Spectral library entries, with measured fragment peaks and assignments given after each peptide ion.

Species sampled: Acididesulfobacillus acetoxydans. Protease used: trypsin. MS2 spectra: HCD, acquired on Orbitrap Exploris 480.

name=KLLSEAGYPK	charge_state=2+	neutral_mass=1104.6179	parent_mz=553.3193
peak_mz	Relative	Annotation
101.108	9.3	a1+
108.618	1.5
129.103	100.0	y1-H2O+
130.086	1.4	y1-NH3+
136.076	6.6	imm(Y)
147.114	6.6	y1+
157.134	1.5
171.114	1.0
197.166	15.6
199.181	2.0
201.124	1.1	int LS
214.193	3.4	a2+
224.176	5.6	b2-H2O+
225.161	6.4	b2-NH3+
226.156	11.0	y2-H2O+
227.179	1.3
242.187	9.6	b2+
244.167	60.4	y2+
285.504	1.1
292.129	1.3	int AGY
312.158	1.1
320.234	1.2
327.277	2.7	a3+
337.260	4.9	b3-H2O+
338.247	2.7	b3-NH3+
345.143	2.4	int SEAG
355.271	7.1	b3+
407.230	5.0	y3+
424.297	1.3	b4-H2O+
440.215	1.3
442.300	1.4	b4+
458.228	2.9
464.254	6.5	y4+
480.208	2.0
490.194	5.2
491.591	2.6
491.930	2.0
508.204	4.7
535.289	10.9	y5+
544.313	3.7	prec-H2O++
544.805	18.5	prec-NH3++
571.322	2.6
576.272	1.2
593.296	4.3
603.280	5.2
621.291	6.6
642.383	1.2	b6+
664.338	8.4	y6+
681.391	1.2	b7-H2O+
682.383	1.9	b7-NH3+
688.361	1.1
699.411	7.3	b7+
706.375	2.0
716.362	2.4
733.348	1.4	y7-H2O+
734.377	3.0
736.891	1.0
737.384	2.2
749.390	1.1
751.366	38.5	y7+
760.422	1.3
817.450	2.0
834.477	8.9	a8+
844.461	3.4	b8-H2O+
845.454	2.9	b8-NH3+
846.438	2.5	y8-H2O+
862.470	26.2	b8+
864.451	83.3	y8+
865.258	1.0
959.518	1.4	b9+
977.535	49.9	y9+
987.525	3.1
988.508	1.2
$$$$
P(correct): 0.99

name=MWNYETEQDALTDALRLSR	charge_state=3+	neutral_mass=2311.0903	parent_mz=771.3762
peak_mz	Relative	Annotation
102.056	2.7	imm(E)
104.053	23.4	imm(M)
110.072	4.1
110.892	3.9
110.948	4.0
120.082	2.9
129.103	9.8
130.066	4.4
136.076	4.1	imm(Y)
159.060	7.7
159.093	14.2	imm(W)
175.120	7.5	y1+
185.093	3.8
187.070	2.8
187.088	7.6
201.125	5.9	int LS
215.141	4.7	int LT
229.120	5.3
245.112	3.9
250.121	5.7	int NY-CO
278.116	3.3	int NY
280.170	3.0
284.106	3.5
290.134	58.5	a2+
290.175	3.3
293.115	3.1	int YE
301.131	8.7	int WN
318.129	38.0	b2+
407.160	2.7	int NYE
432.173	19.8	b3+
525.296	3.1
558.333	18.9	y10++
559.345	4.1
567.240	3.3
615.850	8.2	y11++
616.343	5.2
654.856	2.7
671.361	4.2	y12-NH3++
679.874	12.2	y12++
680.375	12.5	y12++ M+1
699.875	5.3
700.130	4.5
700.365	3.7
715.465	12.0	y6+
722.026	2.8
744.398	21.1	y13++
757.730	3.8
758.070	6.7
765.698	2.6	prec-NH3+++
766.029	4.1	prec-NH3+++ M+1
774.758	2.9
780.427	4.1
780.759	13.0
786.418	3.8
794.923	48.7	y14++
796.086	2.9
830.476	5.8
831.458	2.6
837.443	2.6
845.459	3.8
850.443	13.2	y15-H2O++
859.445	55.1	y15++
871.140	3.4
879.479	4.2
902.810	2.6
910.990	5.6
914.501	7.1
931.967	3.4	y16-H2O++
932.485	5.4
940.976	55.2	y16++
946.475	3.9
957.173	5.6
959.517	4.0
964.523	3.3
970.468	4.0
971.141	3.3
975.990	6.6
979.521	4.4
981.488	3.3
988.994	5.6	y17-H2O++
989.488	23.4	y17-NH3++
991.570	3.1
997.731	3.4
997.999	100.0	y17++
1003.487	6.9
1015.040	5.3
1065.573	2.9
1072.580	3.3
1082.526	6.4	y18-NH3++
1083.014	4.3
1084.591	3.2
1091.046	11.2	y18++
1091.526	14.2
1096.526	7.4
1115.648	3.3
1136.093	6.2
1136.593	10.7
1170.637	8.4
1193.611	8.8
1194.128	4.0
$$$$
P(correct): 0.99

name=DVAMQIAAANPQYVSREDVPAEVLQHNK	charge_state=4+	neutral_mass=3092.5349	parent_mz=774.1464
peak_mz	Relative	Annotation
101.072	13.8	imm(Q)
104.054	21.5	imm(M)
110.072	7.4	imm(H)
115.088	7.1	int AA-CO
120.082	7.4
129.103	41.9	y1-H2O+
136.076	13.0	imm(Y)
143.083	21.0	int AA
147.114	12.4	y1+
157.135	12.0	int IA-CO
169.098	8.1	int PA
173.130	10.8
175.092	10.3	int AM-CO
175.121	8.3
185.130	13.1	int IA
186.091	7.5
187.109	47.6	a2+
203.086	7.6	int AM
203.122	38.5
214.121	8.7	int AAA
214.156	16.5	int QI-CO
215.103	57.1	b2+
217.085	7.0
226.120	12.9	int PQ
231.117	19.5
242.152	9.8	int QI
256.169	9.6	int IAA
260.108	28.6	int MQ
286.141	97.5	b3+
318.152	7.7
331.146	21.1	int AMQ
398.218	14.1	y3+
399.210	7.7
417.183	17.0	b4+
488.230	16.7
510.262	7.7
518.286	58.8	y9++
526.273	7.3	y4+
545.243	23.4	b5+
639.363	13.6	y5+
651.811	8.8
658.324	11.9	b6+
661.343	7.7
665.848	13.3
674.910	13.2
697.403	7.1
703.702	35.6	y18+++
707.371	22.7
707.998	10.3
730.426	12.6
738.425	10.8	y6+
741.725	14.0	y19+++
742.040	12.3
763.383	9.1
764.696	10.0
764.941	8.6
766.395	8.2
768.068	11.2
768.396	20.0
768.701	17.7
789.410	10.0
811.416	12.4	y14++
812.750	14.2	y22+++
813.095	11.9
817.454	33.8
817.947	38.6
830.460	20.3
850.438	8.6	y23+++
860.957	26.5	y15++
861.448	9.0
874.953	11.2
887.455	16.1
907.461	19.8
907.947	19.8
908.204	16.6
922.977	11.3
938.508	16.4	y8+
942.489	18.0	y16++
953.003	37.6
975.465	10.4
996.516	29.1
1002.540	14.1
1007.031	12.4
1016.548	34.4
1035.562	43.5	y9+
1046.062	55.2
1047.534	12.3
1055.053	100.0	y18++
1074.525	18.5
1112.073	34.2	y19++
1112.558	35.7
1145.583	10.7
1147.586	24.2	y20++
1183.094	17.0	y21++
1183.605	29.6	y21++ M+1
1218.619	21.6	y22++
1219.130	46.9	y22++ M+1
1220.118	13.8
1276.192	8.4
1276.647	8.8
$$$$
P(correct): 0.99

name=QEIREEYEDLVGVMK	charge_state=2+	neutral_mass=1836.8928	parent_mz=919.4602
peak_mz	Relative	Annotation
102.056	8.7	imm(E)
102.156	7.8
102.166	21.7
102.221	16.1
104.054	11.1	imm(M)
110.072	9.2
120.081	6.0
129.103	36.4	y1-H2O+
130.087	14.6	y1-NH3+
136.077	10.0	imm(Y)
147.114	41.8	y1+
148.060	4.3
175.118	7.1
213.160	5.9	int LV
216.098	7.0
244.094	9.1
258.110	10.9	b2+
260.145	9.5	y2-H2O+
278.155	79.0	y2+
301.190	8.4
377.225	10.0	y3+
434.246	73.2	y4+
457.292	6.4
533.313	20.2	y5+
556.351	6.2
578.325	5.4
587.757	16.6	b9-H2O++
596.764	89.3	b9++
614.282	4.6
627.397	14.2
639.307	18.9	b5-NH3+
644.293	8.8	b10-H2O++
646.396	27.3	y6+
653.305	52.1	b10++
679.806	11.4
694.333	7.1	b11-NH3++
698.441	23.9
699.425	5.4
702.834	17.3	b11++
703.328	6.6
722.346	14.9	b12-H2O++
731.354	26.1	b12++
735.821	6.5
744.326	23.5
785.388	9.3	b6+
790.910	32.6	y13++
792.363	7.2
794.415	4.9
800.878	5.3
827.478	37.7
865.412	7.9
872.896	5.8
898.437	5.8
902.451	8.3
910.452	55.4	prec-H2O++
910.954	100.0	prec-NH3++
911.443	53.6
913.469	10.0
940.556	21.4
996.480	6.0
1011.594	9.2
1012.572	6.6
1028.484	12.3
1053.542	7.1	y9+
1068.616	26.5
1077.487	13.8	b8+
1116.519	8.9
1149.538	6.2
1155.654	37.5
1157.638	7.5
1175.496	9.8	b9-NH3+
1192.519	71.9	b9+
1228.592	8.0
1229.117	10.1
1244.557	13.2
1246.560	7.4
1269.713	8.1
1288.545	7.4	b10-NH3+
1305.610	41.5	b10+
1376.683	19.9	a11+
1404.661	39.5	b11+
1444.673	7.2	b12-NH3+
1461.701	47.8	b12+
1462.686	22.8
1487.650	13.3
1488.675	8.3
1532.770	15.2	a13+
1560.757	44.6	b13+
1691.823	15.1	b14+
1692.806	11.4	y14-NH3+
$$$$
P(correct): 0.99